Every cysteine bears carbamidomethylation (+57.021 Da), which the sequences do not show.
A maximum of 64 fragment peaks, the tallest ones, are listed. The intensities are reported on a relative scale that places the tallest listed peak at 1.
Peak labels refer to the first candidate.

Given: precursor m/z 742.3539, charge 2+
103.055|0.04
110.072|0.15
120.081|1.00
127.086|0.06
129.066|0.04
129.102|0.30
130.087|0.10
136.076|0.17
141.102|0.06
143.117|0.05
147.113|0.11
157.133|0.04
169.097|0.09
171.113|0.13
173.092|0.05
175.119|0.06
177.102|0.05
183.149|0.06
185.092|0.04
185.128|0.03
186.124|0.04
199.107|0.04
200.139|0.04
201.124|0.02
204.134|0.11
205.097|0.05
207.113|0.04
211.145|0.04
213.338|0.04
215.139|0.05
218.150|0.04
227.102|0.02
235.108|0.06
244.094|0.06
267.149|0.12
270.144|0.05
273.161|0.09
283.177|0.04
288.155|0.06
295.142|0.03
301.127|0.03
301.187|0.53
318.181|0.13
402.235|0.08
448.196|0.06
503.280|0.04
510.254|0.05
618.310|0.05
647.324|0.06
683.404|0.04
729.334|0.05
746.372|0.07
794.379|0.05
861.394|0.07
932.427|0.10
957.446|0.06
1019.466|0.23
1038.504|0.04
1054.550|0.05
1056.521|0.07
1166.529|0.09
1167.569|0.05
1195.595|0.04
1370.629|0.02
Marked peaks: F immonium 120.081, y3 301.187, y1-H2O 129.102, y10 1019.466, b2 171.113, b3 318.181, internal FF-CO 267.149, y2 204.134, y1 147.113, y9 932.427, y1-NH3 130.087, y11 1166.529, y4 402.235, y8 861.394, y7 746.372, internal FS 235.108, internal DQ 244.094, internal GF 205.097, internal GF-CO 177.102, y6 618.310, y7-NH3 729.334, a2 143.117, y3-H2O 283.177, y5 503.280, internal FS-CO 207.113, internal TP 199.107, y2-H2O 186.124, internal FF 295.142, y13 1370.629
Candidate: IGFFSADQDTTPGK (secure)
Theoretical neutral mass: 1482.6991 Da; Error: -3.9 ppm; Bonds covered: 13 of 13; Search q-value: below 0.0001; Precursor neutral mass: 1482.693 Da; Residues the ladder does not order: none

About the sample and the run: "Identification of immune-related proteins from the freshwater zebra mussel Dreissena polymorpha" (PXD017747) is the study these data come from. In terms of species, the sample is from Dreissena polymorpha. Digest: trypsin. The peptides were measured on Q Exactive HF.